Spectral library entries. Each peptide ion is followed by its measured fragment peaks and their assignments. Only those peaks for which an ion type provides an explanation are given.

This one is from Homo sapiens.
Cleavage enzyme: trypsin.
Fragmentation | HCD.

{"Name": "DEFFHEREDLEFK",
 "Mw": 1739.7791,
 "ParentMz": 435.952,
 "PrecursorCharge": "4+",
 "peakList": [[102.056, 0.239, "imm(E)"], [110.071, 0.172, "imm(H)"], [120.081, 1.000, "imm(F)"], [129.102, 0.301, "y1-H2O"], [130.086, 0.224, "y1-NH3"], [147.113, 0.255, "y1"], [217.082, 0.190, "a2"], [243.133, 0.032, "int. LE"], [294.180, 0.185, "y2"], [401.531, 0.066, "y9+++"], [423.221, 0.037, "y3"], [450.553, 0.145, "y10+++"], [499.577, 0.045, "y11+++"], [533.263, 0.110, "y8++"], [536.725, 0.066, "b8-H2O++"], [601.791, 0.129, "y9++"], [675.327, 0.055, "y10++"]]}
Chance of being right: 99%